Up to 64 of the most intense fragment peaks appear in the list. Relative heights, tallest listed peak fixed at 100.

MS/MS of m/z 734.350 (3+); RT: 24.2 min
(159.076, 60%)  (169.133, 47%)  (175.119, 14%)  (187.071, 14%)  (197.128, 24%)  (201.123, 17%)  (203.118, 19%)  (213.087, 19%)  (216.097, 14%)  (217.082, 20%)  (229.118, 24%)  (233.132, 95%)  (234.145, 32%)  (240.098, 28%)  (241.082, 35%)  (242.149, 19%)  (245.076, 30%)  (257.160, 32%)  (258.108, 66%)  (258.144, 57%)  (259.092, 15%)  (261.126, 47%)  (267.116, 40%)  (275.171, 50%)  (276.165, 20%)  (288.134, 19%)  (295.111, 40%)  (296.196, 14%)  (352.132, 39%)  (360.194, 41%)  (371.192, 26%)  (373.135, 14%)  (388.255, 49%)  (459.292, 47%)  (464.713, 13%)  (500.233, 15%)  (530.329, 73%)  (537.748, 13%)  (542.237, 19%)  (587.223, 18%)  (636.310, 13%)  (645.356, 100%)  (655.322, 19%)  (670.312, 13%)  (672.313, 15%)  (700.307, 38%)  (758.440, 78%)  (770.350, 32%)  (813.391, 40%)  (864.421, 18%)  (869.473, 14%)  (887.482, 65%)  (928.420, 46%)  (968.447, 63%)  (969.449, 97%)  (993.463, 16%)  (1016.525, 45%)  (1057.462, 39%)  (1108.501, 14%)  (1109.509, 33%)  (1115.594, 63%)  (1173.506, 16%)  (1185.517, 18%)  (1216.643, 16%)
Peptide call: SAGSM[Oxidation]HLLDEQEELDAALQK
Confidence: secure, 99%
PTMs: oxidation on M5; Theoretical neutral mass: 2200.0318 Da; Backbone bonds with an ion: 15 of 19; From protein: 5,10-methenyltetrahydromethanopterin hydrogenase (HA285_07960, A0A7J4MXQ4); Position in protein: 268-287; Observed mass: 2200.028 Da; Residues whose order the peaks leave open: S1-A2, S4-H6, Q19-K20
Labelled peaks: 645.356 is y6, 758.440 is y7, 530.329 is y5, 258.108 is internal-EQ, 887.482 is y8, 159.076 is b2, 258.144 is y2-NH3, 275.171 is y2, 388.255 is y3, 459.292 is y4, 928.420 is b9, 1016.525 is y9, 813.391 is b8, 1057.462 is b10, 700.307 is b7, 241.082 is internal-EE-H2O, 257.160 is y2-H2O, 245.076 is internal-DE, 240.098 is internal-EQ-H2O, 371.192 is internal-LDAA, 229.118 is internal-LD, 217.082 is internal-DE-CO, 242.149 is internal-LQ, 587.223 is b6, 1185.517 is b11, 864.421 is b9-CH4SO, 201.123 is internal-LD-CO, 993.463 is b10-CH4SO, 672.313 is a7, 259.092 is internal-EE, 500.233 is internal-QEEL, 187.071 is internal-DA, 216.097 is b3, 869.473 is y8-H2O, 373.135 is internal-DEQ, 464.713 is b9²⁺, 636.310 is b7-CH4SO

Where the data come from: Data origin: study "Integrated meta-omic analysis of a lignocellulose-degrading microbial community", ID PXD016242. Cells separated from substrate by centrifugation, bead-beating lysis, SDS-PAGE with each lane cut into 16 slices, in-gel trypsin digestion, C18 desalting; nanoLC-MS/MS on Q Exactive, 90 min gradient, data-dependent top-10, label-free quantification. Sample details: organism: SEM1b microbial consortium (Ruminiclostridium thermocellum, Coprothermobacter proteolyticus, Methanothermobacter thermautotrophicus and others); material: cells from culture; medium: spruce cellulose medium; time: 13 h. Protease: trypsin. Instrument = Q Exactive; fragmentation = HCD.